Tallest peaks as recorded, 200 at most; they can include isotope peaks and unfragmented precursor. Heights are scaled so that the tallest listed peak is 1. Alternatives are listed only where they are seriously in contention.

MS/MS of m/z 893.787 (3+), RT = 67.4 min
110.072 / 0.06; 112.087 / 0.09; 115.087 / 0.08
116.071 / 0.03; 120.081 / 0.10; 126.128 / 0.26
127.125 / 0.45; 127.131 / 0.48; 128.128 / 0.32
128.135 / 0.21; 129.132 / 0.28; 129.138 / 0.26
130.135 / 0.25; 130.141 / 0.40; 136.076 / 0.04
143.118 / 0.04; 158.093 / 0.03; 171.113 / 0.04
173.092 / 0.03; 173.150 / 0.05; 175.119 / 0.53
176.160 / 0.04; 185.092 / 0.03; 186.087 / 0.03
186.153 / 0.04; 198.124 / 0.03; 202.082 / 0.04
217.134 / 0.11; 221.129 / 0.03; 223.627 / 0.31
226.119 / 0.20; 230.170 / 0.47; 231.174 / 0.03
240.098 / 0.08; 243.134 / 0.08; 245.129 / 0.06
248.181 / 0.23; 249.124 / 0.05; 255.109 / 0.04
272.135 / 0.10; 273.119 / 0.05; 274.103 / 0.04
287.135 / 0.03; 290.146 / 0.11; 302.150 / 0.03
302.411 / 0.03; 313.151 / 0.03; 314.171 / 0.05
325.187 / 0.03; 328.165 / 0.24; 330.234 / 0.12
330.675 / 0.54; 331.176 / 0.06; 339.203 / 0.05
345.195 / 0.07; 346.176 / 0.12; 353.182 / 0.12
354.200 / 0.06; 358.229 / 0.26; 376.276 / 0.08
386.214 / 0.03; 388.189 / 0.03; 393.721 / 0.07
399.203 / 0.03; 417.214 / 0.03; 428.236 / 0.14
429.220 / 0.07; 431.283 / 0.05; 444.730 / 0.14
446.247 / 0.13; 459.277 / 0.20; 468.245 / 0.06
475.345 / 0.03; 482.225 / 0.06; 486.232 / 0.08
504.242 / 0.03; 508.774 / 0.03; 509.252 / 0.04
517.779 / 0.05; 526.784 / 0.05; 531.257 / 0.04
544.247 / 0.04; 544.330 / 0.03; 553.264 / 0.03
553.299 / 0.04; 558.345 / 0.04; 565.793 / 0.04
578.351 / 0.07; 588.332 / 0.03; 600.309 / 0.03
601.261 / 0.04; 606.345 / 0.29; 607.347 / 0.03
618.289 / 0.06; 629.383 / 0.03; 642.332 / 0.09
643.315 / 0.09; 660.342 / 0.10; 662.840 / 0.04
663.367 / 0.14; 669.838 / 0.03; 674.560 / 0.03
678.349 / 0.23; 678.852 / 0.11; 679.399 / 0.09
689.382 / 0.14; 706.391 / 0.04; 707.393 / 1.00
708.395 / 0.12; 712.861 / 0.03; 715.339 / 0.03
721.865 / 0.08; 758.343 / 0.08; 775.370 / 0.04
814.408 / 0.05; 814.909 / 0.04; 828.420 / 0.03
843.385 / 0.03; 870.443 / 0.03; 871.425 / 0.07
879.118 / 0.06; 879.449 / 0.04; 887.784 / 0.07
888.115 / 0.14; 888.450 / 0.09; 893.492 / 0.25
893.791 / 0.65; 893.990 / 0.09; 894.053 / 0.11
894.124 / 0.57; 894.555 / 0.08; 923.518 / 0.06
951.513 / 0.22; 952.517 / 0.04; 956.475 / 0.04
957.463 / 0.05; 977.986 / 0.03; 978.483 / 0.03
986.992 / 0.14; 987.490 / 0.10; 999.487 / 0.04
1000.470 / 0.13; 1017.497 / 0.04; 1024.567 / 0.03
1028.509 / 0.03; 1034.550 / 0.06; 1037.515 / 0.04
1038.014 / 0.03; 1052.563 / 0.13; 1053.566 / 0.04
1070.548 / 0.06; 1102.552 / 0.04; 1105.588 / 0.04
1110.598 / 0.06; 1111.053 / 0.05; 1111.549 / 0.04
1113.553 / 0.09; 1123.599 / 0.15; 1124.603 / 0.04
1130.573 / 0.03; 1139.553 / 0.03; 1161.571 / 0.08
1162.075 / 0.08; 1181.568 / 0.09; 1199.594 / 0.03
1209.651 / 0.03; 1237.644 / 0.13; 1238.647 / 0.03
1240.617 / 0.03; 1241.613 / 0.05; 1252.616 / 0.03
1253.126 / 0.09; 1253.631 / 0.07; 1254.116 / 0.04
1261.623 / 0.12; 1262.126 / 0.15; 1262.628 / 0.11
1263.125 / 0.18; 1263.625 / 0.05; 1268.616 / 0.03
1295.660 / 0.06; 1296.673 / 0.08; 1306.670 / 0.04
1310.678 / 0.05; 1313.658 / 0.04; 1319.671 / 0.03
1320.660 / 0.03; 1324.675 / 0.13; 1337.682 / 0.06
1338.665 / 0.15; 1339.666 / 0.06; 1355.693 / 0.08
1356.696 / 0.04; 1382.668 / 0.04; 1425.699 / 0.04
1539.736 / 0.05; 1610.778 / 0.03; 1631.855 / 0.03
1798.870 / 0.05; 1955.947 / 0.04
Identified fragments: [(112.087, "imm(R-NH3)"), (120.081, "imm(F)"), (126.128, "reporter ion"), (127.125, "reporter ion"), (127.131, "reporter ion"), (128.128, "reporter ion"), (128.135, "reporter ion"), (129.132, "reporter ion"), (129.138, "reporter ion"), (130.135, "reporter ion"), (130.141, "reporter ion"), (158.093, "y1-NH3+"), (173.092, "internal TA"), (175.119, "y1+"), (185.092, "internal SP"), (186.087, "internal AN"), (198.124, "internal PQ-CO"), (202.082, "internal NS"), (217.134, "internal PF-CO"), (221.129, "internal TF-CO"), (223.627, "y3++"), (226.119, "internal PQ"), (230.170, "whole tag"), (231.174, "whole tag isotope"), (243.134, "internal IE"), (245.129, "internal PF"), (249.124, "internal TF"), (272.135, "y2-H2O+"), (273.119, "y2-NH3+"), (287.135, "internal TAN"), (290.146, "y2+"), (313.151, "internal SPQ"), (328.165, "internal FTP-H2O"), (330.234, "a1+"), (330.675, "y5++"), (331.176, "y5++ isotope"), (339.203, "internal PQI"), (346.176, "internal FTP"), (358.229, "b1+"), (388.189, "y6++"), (417.214, "internal PFTA"), (428.236, "y3-H2O+"), (429.220, "y3-NH3+"), (431.283, "a2+"), (444.730, "y7++"), (446.247, "y3+"), (459.277, "b2+"), (468.245, "internal PQIE"), (486.232, "internal DVDR"), (509.252, "y8++"), (531.257, "internal PFTAN"), (544.247, "y4-NH3+"), (565.793, "y9++"), (578.351, "a3+"), (588.332, "b3-H2O+"), (606.345, "b3+"), (607.347, "b3+ isotope"), (618.289, "internal PFTANS"), (642.332, "y5-H2O+"), (643.315, "y5-NH3+"), (660.342, "y5+"), (669.838, "y11-NH3++"), (678.349, "y11++"), (678.852, "y11++ isotope"), (679.399, "a4+"), (689.382, "b4-H2O+"), (707.393, "b4+"), (708.395, "b4+ isotope"), (712.861, "y12-H2O++"), (721.865, "y12++"), (758.343, "y6-NH3+"), (775.370, "y6+"), (814.408, "y14++"), (814.909, "y14++ isotope"), (870.443, "y7-H2O+"), (871.425, "y7-NH3+"), (887.784, "p-H2O+++"), (888.115, "p-NH3+++"), (888.450, "p-NH3+++ isotope"), (893.791, "p+++"), (894.124, "p+++ isotope"), (923.518, "a6+"), (951.513, "b6+"), (952.517, "b6+ isotope"), (977.986, "y17-H2O++"), (978.483, "y17-H2O++ isotope"), (986.992, "y17++"), (987.490, "y17++ isotope"), (999.487, "y8-H2O+"), (1000.470, "y8-NH3+"), (1017.497, "y8+"), (1024.567, "a7+"), (1028.509, "y18-H2O++"), (1034.550, "b7-H2O+"), (1037.515, "y18++"), (1038.014, "y18++ isotope"), (1052.563, "b7+"), (1053.566, "b7+ isotope"), (1105.588, "b8-H2O+"), (1111.053, "y19++"), (1111.549, "y19++ isotope"), (1113.553, "y9-NH3+"), (1123.599, "b8+"), (1124.603, "b8+ isotope"), (1130.573, "y9+"), (1161.571, "y20++"), (1162.075, "y20++ isotope"), (1209.651, "a9+"), (1237.644, "b9+"), (1238.647, "b9+ isotope"), (1240.617, "y10-H2O+"), (1241.613, "y10-NH3+"), (1253.126, "b20++"), (1253.631, "b20++ isotope"), (1296.673, "a10+"), (1306.670, "b10-H2O+"), (1324.675, "b10+"), (1337.682, "y11-H2O+"), (1338.665, "y11-NH3+"), (1339.666, "y11-NH3+ isotope"), (1355.693, "y11+"), (1356.696, "y11+ isotope"), (1425.699, "y12-NH3+"), (1539.736, "y13-NH3+"), (1610.778, "y14-NH3+"), (1955.947, "y17-NH3+")]
Best match: [TMT6plex]-QTFTPFTANSPQIEIDVDRDR
Confidence in the match: confident, 99%
Alternatives: -
Formula: C114[13C]4H184N31[15N]O39; Theoretical neutral mass: 2678.3503 Da; Bond coverage: 17 of 20; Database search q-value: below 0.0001; Observed mass: 2678.339 Da; Residues whose order the peaks leave open: P5-F6, P11-Q12, V17-D18

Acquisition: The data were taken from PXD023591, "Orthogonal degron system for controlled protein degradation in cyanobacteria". organism=Synechococcus elongatus PCC 7942 = FACHB-805. Sample details: strain: PCC 7942; method: TMT labelling, nanoLC-MS/MS Q Exactive HF-X, HCD DDA; mixed conditions: uninduced, 2 h induced, 4 h induced degron system (3 replicates each). Protease: trypsin.